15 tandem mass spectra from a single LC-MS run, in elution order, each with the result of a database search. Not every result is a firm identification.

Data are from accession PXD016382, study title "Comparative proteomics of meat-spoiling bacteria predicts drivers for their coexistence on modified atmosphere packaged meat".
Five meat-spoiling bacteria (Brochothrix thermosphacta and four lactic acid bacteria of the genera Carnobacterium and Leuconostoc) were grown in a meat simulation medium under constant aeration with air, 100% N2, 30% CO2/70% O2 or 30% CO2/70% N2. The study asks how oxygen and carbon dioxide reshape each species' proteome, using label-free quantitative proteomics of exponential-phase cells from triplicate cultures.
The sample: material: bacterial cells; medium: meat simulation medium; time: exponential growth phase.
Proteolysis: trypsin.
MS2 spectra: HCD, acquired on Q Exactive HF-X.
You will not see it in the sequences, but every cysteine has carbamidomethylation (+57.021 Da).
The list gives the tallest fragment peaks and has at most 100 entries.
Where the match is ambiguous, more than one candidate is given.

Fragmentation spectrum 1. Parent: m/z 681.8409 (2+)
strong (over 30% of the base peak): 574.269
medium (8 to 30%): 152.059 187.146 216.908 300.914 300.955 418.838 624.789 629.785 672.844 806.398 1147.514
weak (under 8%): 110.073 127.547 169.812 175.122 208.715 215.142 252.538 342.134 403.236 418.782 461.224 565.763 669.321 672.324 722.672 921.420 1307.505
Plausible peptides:
- LTPEDHEHVER with an M+1 precursor (prob. 0.99)
Formula: C57H88N18O21
Stretches of unproven order: P3-E4, E7-H8, V9-E10
Annotation: y9^2+ 574.269, y9 1147.514, a2 187.146, y10^2+ 624.789, y6 806.398, b2 215.142, prec-18^2+ 672.324, y7^2+ 461.224, y5 669.321, internal PED 342.134, y3 403.236, y7 921.420, y1 175.122, y9-17^2+ 565.763, imm(H) 110.073

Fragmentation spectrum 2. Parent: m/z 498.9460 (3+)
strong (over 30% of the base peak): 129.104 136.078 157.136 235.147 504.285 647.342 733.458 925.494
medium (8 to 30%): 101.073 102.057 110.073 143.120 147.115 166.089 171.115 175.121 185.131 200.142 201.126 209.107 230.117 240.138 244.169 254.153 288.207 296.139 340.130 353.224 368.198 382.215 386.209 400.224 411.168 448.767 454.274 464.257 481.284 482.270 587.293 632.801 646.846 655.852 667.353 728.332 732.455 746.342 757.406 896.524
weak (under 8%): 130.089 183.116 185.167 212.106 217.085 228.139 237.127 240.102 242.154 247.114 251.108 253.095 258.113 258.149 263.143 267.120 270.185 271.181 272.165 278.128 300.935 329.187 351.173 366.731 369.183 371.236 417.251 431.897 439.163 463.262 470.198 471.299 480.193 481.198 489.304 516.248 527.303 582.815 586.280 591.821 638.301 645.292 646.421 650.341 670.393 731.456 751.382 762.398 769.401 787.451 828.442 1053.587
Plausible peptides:
- VTGATLVDTKDGSTK with an M+2 precursor (prob. 0.45)
Annotation: y1-18 129.104, y13^2+ isotope 647.342, y13^2+ 646.846, y1 147.115, b2 201.126, b3-18 240.138, b4 329.187, y1-17 130.089, b2-18 183.116, y11^2+ 582.815, b3 258.149

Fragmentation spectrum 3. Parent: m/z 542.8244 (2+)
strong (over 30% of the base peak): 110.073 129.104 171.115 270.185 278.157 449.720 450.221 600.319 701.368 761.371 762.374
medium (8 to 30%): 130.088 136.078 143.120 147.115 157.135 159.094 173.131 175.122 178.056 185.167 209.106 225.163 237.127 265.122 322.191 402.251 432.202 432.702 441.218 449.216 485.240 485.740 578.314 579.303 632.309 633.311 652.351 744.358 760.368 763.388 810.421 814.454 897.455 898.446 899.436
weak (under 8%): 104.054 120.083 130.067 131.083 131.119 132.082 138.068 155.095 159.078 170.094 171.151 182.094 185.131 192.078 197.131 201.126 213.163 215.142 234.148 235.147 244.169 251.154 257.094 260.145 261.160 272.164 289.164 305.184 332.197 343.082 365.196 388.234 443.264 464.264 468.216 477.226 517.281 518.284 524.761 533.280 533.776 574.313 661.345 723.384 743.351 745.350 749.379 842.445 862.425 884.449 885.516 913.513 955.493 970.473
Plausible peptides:
- GLVITGPNAGGK with an M+1 precursor (prob. 0.99)
Formula: C47H82N14O15
Stretches of unproven order: G1-L2, G6-N8
Annotation: y8 701.368, b3 270.185, y7 600.319, y1-18 129.104, b2 171.115, y9 814.454, y1 147.115, a2 143.120, y1-17 130.088, y3 261.160, y4 332.197

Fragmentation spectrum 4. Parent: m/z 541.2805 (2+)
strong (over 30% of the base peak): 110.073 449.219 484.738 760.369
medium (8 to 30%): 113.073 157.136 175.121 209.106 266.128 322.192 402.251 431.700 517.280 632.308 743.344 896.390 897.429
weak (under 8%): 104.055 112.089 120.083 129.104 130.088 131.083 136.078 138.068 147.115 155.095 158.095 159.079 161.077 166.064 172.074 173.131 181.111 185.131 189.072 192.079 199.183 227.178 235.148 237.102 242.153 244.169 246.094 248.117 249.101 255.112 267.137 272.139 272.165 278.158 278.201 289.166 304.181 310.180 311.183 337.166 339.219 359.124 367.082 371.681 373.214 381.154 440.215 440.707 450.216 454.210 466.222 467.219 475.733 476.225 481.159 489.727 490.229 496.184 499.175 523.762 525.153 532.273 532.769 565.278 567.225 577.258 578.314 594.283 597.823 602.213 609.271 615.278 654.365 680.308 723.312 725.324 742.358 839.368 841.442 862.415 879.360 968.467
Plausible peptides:
- IAHQDDINR (prob. 0.99)
Formula: C44H72N16O16
Stretches of unproven order: none
Annotation: y7^2+ 449.219, imm(H) 110.073, y6 760.369, y8^2+ 484.738, y5 632.308, b3 322.192, internal AH 209.106, y3 402.251, y7 897.429, y4 517.280, y1 175.121, internal HQ 266.128, y6-17 743.344, a2 157.136, y6-18 742.358, y8 968.467, y8-17^2+ 476.225, b3-18 304.181, b2 185.131, prec-17^2+ 532.769, internal HQDD 496.184, internal AH-28 181.111, y7-17^2+ 440.707, y2 289.166, internal AHQ 337.166, b6 680.308, y2-17 272.139, y7-18^2+ 440.215, prec-18^2+ 532.273, imm(R-17) 112.089, y1-17 158.095, internal HQD 381.154, b5 565.278, y5-17 615.278, y6-18^2+ 371.681, y8-18^2+ 475.733, internal QDD 359.124

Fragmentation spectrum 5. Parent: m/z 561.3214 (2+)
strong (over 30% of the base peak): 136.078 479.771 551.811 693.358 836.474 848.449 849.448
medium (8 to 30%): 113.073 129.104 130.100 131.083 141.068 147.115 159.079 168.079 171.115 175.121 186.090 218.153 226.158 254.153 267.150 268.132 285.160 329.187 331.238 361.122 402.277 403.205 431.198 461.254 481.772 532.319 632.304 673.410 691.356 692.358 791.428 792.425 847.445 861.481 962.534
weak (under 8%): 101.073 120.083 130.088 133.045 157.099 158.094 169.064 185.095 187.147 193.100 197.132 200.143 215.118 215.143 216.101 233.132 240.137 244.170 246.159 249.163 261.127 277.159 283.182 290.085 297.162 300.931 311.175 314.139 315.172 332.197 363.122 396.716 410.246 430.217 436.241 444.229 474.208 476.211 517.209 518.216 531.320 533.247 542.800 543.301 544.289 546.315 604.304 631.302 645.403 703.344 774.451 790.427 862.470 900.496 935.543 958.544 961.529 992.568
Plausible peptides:
- QGVYLVNTAR with an M+1 precursor (prob. 0.99)
Formula: C49H81N15O15
Stretches of unproven order: L5-V6, N7-T8
Annotation: imm(Y) 136.078, prec-18^2+ 551.811, y7 836.474, y6 673.410, b3 285.160, y4 461.254, b2-18 168.079, b4-17 431.198, b2 186.090, b3-17 268.132, y1 175.121, b3-18 267.150, y8 935.543, a2 158.094, b5-18 543.301, y9 992.568, a1 101.073, internal VNT 315.172, b4-18 430.217, internal VNT-18 297.162, b5-17 544.289, b2-17 169.064, y2 246.159, y4-17 444.229

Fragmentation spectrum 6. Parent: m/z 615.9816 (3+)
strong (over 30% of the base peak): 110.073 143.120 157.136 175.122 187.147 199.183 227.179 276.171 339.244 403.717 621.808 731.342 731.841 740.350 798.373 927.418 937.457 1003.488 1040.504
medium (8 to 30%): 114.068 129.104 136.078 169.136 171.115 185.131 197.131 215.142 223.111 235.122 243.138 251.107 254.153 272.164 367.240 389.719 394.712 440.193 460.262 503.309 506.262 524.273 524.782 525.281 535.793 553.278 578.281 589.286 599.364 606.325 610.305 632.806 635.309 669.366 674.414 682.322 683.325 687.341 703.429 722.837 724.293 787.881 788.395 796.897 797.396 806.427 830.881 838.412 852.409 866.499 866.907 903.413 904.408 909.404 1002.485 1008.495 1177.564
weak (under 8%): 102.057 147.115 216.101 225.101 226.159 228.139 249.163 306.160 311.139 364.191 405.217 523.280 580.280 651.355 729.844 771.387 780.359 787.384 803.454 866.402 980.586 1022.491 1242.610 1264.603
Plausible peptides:
- GIT(-h2o)INTSHIEYETETR (prob. 0.35)
- GITINT(-h2o)SHIEYETETR (prob. 0.35)
Annotation (best match): y7 927.418, a2 143.120, a4 339.244, imm(H) 110.073, y2 276.171, y6 798.373, y12^2+ 740.350, y8 1040.504, b8^2+ 403.717, y12-17^2+ 731.841, y1 175.122, y12-18^2+ 731.342, y4 506.262, imm(Y) 136.078, b2 171.115, y5 635.309, internal IT(-h2o)-28 169.136, y9^2+ 589.286, y7-18 909.404, b3 254.153, b8 806.427, y14^2+ 838.412, internal IE-28 215.142, b10^2+ isotope 525.281, internal IT(-h2o) 197.131, b10^2+ 524.782, b7 669.366, b4 367.240, y11^2+ 683.325, b8-18^2+ 394.712, internal NTSH 440.193, y13-18^2+ 787.881, y9 1177.564, y10^2+ 632.806, y13^2+ isotope 797.396, b9^2+ 460.262, internal IE 243.138, y13^2+ 796.897, prec-17^3+ 610.305, internal IN 228.139, b7-18 651.355, internal SH 225.101, internal NT 216.101, imm(E) 102.057, y3 405.217, a3 226.159, y9-18^2+ 580.280, y6-18 780.359, y10 1264.603, y8-18 1022.491

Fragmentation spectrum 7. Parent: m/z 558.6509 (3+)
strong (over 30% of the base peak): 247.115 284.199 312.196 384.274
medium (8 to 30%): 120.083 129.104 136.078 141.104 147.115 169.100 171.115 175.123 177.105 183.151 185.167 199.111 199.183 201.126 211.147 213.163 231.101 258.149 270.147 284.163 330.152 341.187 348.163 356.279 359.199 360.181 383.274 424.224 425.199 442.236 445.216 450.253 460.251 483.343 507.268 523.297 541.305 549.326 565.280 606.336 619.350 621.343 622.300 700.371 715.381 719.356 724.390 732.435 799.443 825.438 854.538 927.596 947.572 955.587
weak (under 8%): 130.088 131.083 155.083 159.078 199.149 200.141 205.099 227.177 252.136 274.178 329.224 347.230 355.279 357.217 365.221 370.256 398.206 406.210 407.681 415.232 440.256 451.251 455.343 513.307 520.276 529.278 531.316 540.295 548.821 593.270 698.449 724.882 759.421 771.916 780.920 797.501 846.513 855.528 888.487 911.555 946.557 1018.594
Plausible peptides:
- IIARPFVGTPGN(deam)FQR (prob. 0.98)
Formula: C77H120N22O20
Protein: Phosphopentomutase (deoB, A0A4R9CID2)
Stretches of unproven order: A3-F6, F13-Q14
Annotation: y6^2+ 360.181, imm(F) 120.083, a2 199.183, y6 719.356, y3 450.253, y5 622.300, y13^2+ 724.390, b8 854.538, y4 565.280, y1 175.123, y13-18^2+ 715.381, b9 955.587, b6 698.449, y14-18^2+ 771.916, b2 227.177, y14^2+ 780.920, b7 797.501

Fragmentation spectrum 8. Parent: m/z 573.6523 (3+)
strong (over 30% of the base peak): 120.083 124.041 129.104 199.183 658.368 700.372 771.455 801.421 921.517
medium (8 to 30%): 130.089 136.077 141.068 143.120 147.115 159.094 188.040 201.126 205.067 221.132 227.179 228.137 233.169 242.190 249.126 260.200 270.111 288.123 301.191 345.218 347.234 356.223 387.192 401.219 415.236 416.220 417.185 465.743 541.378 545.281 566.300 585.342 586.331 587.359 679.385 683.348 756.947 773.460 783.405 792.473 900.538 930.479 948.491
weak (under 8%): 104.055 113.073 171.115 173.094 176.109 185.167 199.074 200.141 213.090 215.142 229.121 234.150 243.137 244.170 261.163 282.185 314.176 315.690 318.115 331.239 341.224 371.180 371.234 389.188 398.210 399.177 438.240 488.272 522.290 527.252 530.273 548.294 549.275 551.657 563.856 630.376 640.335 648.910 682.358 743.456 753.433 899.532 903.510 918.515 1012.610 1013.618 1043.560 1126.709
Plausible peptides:
- LKEMGVIFTNGLN(deam)GPK (prob. 0.55)
- LKEMGVIFTN(deam)GLNGPK (prob. 0.40)
Annotation (best match): imm(F) 120.083, y7 700.372, y8 801.421, y1-18 129.104, b6 658.368, b7 771.455, y9 948.491, y3 301.191, y1 147.115, y9-18 930.479, y6 586.331, y4 416.220, internal EMGV 417.185, internal N(deam)GP 270.111, y9-18^2+ 465.743, y1-17 130.089, y8^2+ 401.219, b2 242.190, y8-18 783.405, y7-17 683.348, y10-18^2+ 522.290, internal KEM-18 371.180, y2 244.170, b3 371.234, internal KEM 389.188, y10-18 1043.560, a6 630.376, y4-18 398.210, a7 743.456, internal EMG 318.115, imm(M) 104.055

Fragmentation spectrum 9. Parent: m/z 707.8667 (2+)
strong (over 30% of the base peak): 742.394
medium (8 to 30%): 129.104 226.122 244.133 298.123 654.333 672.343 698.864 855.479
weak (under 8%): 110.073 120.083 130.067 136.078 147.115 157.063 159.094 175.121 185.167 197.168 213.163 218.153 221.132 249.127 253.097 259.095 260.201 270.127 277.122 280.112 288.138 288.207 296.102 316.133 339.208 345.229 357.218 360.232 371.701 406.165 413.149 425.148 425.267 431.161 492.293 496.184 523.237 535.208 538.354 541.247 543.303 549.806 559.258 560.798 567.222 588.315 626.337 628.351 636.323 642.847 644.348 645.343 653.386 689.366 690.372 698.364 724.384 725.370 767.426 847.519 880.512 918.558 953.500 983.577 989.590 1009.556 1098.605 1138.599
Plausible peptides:
- FEEELNDLHLR (prob. 0.90)
Formula: C62H95N17O21
Stretches of unproven order: F1-E2
Annotation: imm(F) 120.083, a2 249.127, b2 277.122, y1 175.121, y9 1138.599, y6 767.426, y7 880.512, y8 1009.556, y4 538.354, y3 425.267, imm(H) 110.073, y2 288.207, b3 406.165, y5 653.386, b4 535.208, y9-18^2+ 560.798

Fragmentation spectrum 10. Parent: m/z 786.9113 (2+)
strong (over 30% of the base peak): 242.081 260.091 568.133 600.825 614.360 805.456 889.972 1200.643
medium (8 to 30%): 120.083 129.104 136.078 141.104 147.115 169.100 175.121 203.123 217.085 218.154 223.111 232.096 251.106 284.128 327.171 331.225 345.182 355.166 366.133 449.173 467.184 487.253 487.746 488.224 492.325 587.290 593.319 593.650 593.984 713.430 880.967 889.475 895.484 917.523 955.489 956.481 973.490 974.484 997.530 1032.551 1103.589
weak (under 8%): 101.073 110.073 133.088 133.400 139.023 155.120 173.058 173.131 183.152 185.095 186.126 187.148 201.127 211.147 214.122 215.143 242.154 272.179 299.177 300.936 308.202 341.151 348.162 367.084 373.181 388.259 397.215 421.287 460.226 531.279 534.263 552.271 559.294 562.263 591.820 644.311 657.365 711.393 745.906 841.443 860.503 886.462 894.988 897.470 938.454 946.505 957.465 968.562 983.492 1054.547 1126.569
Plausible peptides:
- N(deam)GSIPADGFVPEGLAK (prob. 0.90)
Formula: C70H109N17O24
Stretches of unproven order: N1-G2, P11-E12, G13-L14
Annotation: y12 1200.643, y6 614.360, b3 260.091, y12^2+ 600.825, b3-18 242.081, y10 1032.551, b4-18 355.166, internal PAD 284.128, y9 917.523, internal PA 169.100, internal PADGFV 587.290, y7 713.430, y11 1103.589, internal PADGF 488.224, internal PA-28 141.104, y1-18 129.104, imm(F) 120.083, a4 345.182, y1 147.115, a3 232.096, y2 218.154, y4 388.259, internal IP-28 183.152, internal IP 211.147, b2 173.058, b4 373.181, internal PADG 341.151, y8 860.503, internal GLA 242.154, internal IPAD 397.215, y13^2+ 657.365, y12-18^2+ 591.820, y2-17 201.127

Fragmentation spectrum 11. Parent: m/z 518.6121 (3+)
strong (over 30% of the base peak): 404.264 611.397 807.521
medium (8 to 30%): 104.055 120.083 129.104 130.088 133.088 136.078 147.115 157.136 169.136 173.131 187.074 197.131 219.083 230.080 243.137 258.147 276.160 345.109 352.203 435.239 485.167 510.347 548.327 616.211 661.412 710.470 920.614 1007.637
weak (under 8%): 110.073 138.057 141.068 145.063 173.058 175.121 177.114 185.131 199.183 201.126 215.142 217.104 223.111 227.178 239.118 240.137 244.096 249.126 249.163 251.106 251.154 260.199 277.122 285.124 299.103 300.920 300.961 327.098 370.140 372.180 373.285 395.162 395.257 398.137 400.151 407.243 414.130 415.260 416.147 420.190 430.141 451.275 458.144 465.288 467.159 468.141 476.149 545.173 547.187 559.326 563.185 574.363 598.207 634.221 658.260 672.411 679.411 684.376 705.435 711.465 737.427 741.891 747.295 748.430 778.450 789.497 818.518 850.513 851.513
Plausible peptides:
- AN(deam)GGDMSLPVTHLLK (prob. 0.99)
Formula: C67H112N18O22S
Protein: Cyclic di-AMP binding protein CbpA (cbpA, A0A2R7ZVN0)
Stretches of unproven order: G4-D5
Annotation: y7 807.521, y7^2+ 404.264, y5 611.397, y1 147.115, internal PVTHLL 661.412, internal PVTHL 548.327, y1-18 129.104, internal N(deam)GGD 345.109, y6 710.470, b7-18 616.211, imm(M) 104.055, internal PV-28 169.136, y9 1007.637, b2 187.074, y1-17 130.088, y4 510.347, internal PVTH 435.239, internal N(deam)GG 230.080, internal PV 197.131, internal THL 352.203, internal SL-28 173.131, y8 920.614, internal MS 219.083, y2 260.199, b5 416.147, b7 634.221, imm(H) 110.073, y3 373.285, b5-18 398.137, internal SL 201.126, internal TH 239.118, y7-18^2+ 395.257, internal N(deam)G 173.058, internal N(deam)G-28 145.063, internal HL 251.154, internal THLL 465.288, internal LL-28 199.183, y7-18 789.497, y13^2+ 684.376, b6 547.187, y14^2+ 741.891, b3 244.096, internal VTHL 451.275, internal LL 227.178

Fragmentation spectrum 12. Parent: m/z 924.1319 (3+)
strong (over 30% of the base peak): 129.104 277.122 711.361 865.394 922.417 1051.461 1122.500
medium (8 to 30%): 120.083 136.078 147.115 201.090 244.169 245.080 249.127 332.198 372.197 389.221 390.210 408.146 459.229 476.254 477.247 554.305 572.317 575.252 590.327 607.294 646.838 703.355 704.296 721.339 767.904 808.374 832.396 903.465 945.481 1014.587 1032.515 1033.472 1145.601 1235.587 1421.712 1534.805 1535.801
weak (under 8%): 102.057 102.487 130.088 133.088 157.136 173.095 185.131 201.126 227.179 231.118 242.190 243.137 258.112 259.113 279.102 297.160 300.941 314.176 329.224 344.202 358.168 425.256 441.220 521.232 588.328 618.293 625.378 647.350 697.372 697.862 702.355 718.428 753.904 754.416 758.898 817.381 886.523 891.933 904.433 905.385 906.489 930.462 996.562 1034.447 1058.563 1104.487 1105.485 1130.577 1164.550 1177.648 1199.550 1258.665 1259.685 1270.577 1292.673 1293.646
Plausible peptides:
- EFISLKPAQYDELLAEGGSNMSGGQK with an M+1 precursor (prob. 0.99)
Formula: C120H189N31O42S
Stretches of unproven order: E1-F2, S4-L5, P7-A8, Q9-Y10, G24-Q25
Annotation: y10 922.417, y12 1122.500, y11 1051.461, y9 865.394, b12^2+ 711.361, b2 277.122, y1-18 129.104, y5 476.254, y4 389.221, b12 1421.712, y13 1235.587, a2 249.127, b4-18 459.229, y8 808.374, y7 721.339, b3 390.210, b5-18 572.317, internal PAQYDE 704.296, y6 607.294, internal YDE 408.146, imm(F) 120.083, y1 147.115, b5 590.327, b11^2+ 646.838, imm(Y) 136.078, b13^2+ 767.904, internal DE 245.080, b13 isotope 1535.801, b13 1534.805, internal AE 201.090, internal PAQYD 575.252, b3-18 372.197, y3 332.198, internal LA 185.131, internal YD 279.102, internal PAQ 297.160, internal KPAQ 425.256, b12-18^2+ 702.355, y10-17 905.385, y12-18 isotope 1105.485, b6 718.428, a1 102.057, b8 886.523, internal DEL 358.168, b2-18 259.113, b11 1292.673, internal LK 242.190, b9-18 996.562, y1-17 130.088, y12-18 1104.487, internal LL 227.179, internal LAE 314.176, internal SLK 329.224, internal AEG 258.112, internal YDEL 521.232, internal EL 243.137, internal AE-28 173.095, internal LA-28 157.136, b13-18^2+ 758.898, y13^2+ 618.293, internal IS 201.126, b10 1177.648

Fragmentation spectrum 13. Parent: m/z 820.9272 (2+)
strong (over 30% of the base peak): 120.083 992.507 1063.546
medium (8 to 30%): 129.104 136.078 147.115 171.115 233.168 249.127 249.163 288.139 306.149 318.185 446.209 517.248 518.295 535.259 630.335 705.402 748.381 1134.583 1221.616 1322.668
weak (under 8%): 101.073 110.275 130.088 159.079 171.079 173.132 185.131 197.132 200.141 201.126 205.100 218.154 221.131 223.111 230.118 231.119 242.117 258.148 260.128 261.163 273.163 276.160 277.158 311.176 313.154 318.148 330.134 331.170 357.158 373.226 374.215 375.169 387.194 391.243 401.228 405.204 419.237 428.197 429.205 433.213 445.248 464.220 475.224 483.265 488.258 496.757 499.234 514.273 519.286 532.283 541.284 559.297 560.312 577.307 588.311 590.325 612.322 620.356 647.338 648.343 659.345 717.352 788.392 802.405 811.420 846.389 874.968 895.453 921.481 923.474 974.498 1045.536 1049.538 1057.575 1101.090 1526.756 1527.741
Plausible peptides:
- IGFTSAAPFTELEEK with an M+1 precursor (prob. 0.99)
Formula: C75H114N16O25
Protein: tRNA epoxyqueuosine(34) reductase QueG (queG, A0A7Z8CY23)
Stretches of unproven order: E11-L12
Annotation: y8 992.507, imm(F) 120.083, y9 1063.546, y11 1221.616, y10 1134.583, y12 1322.668, b3 318.185, internal GFT 306.149, b2 171.115, y1-18 129.104, internal FT 249.127, y6 748.381, y1 147.115, internal GFT-18 288.139, b7-18 630.335, internal PFTELE 717.352, b6-18 559.297, b4-18 401.228, b4 419.237, y2-18 258.148, internal TSA-18 242.117, b7 648.343, y2 276.160, internal FT-28 221.131, internal PFTE 475.224, internal PFTEL 588.311, b5-18 488.258, y3 405.204, y5 647.338, internal TSA 260.128, y8-18 974.498, y3-18 387.194, y1-17 130.088, internal GF 205.100, y7 895.453, y14 1526.756, b6 577.307, y8^2+ 496.757, internal SAA 230.118, internal SA 159.079, y9-18 1045.536, prec-18^2+ 811.420, a4 391.243

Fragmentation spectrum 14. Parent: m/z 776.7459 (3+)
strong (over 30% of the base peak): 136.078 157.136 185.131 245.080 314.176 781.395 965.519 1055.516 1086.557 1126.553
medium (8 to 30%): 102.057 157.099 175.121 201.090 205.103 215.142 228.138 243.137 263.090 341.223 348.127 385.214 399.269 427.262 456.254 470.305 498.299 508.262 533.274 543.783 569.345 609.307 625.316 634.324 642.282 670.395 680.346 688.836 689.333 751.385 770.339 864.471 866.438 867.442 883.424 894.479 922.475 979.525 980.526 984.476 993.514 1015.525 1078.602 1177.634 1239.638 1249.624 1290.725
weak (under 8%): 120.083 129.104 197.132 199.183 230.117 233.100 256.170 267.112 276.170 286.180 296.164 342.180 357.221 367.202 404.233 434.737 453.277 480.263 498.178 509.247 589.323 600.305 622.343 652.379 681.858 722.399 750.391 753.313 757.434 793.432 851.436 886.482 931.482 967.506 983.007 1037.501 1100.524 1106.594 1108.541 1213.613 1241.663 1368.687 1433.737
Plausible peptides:
- RIEAVTSEEAYLALFTEQTR with an M+1 precursor (prob. 0.99)
Formula: C102H163N27O35
Protein: Alanine--tRNA ligase (alaS, A0AAW8RDL1)
Stretches of unproven order: R1-V5
Annotation: internal IEA 314.176, imm(Y) 136.078, y6 781.395, b10 1086.557, y8 965.519, y7 894.479, y5 634.324, b9^2+ 508.262, b10^2+ 543.783, b11 1249.624, b5 569.345, y9 1078.602, y4 533.274, imm(E) 102.057, b11^2+ 625.316, b6 670.395, y1 175.121, b9 1015.525, imm(F) 120.083, y3 404.233, b8 886.482, b12^2+ 681.858, internal IEA-18 296.164, y2 276.170, b8-18^2+ 434.737, b7 757.434, y10 1241.663, b13 1433.737

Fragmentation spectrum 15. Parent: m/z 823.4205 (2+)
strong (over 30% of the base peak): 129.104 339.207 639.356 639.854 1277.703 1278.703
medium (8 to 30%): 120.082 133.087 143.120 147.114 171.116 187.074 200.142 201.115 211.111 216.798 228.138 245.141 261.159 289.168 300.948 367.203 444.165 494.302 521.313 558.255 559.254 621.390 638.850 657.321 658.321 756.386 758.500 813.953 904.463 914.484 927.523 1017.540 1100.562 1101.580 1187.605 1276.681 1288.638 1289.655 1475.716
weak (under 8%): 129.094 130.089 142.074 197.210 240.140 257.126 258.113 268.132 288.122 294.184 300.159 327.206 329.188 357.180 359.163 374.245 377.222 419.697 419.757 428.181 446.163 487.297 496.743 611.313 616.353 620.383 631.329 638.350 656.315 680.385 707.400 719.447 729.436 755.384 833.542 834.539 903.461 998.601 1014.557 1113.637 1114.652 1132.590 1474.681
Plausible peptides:
- VAGETSWSFWSLFK with an M+1 precursor (prob. 0.99)
Formula: C80H109N17O21
Stretches of unproven order: V1-A2, S8-F9, S11-L12
Annotation: y1-18 129.104, b3 228.138, y7 914.484, b2 171.116, y1 147.114, a2 143.120, a3 200.142, y8 1100.562, y4 494.302, y10 1288.638, imm(F) 120.082, y9 1187.605, y2 294.184, b4 357.180, y5 680.385, a4 329.188, y1-17 130.089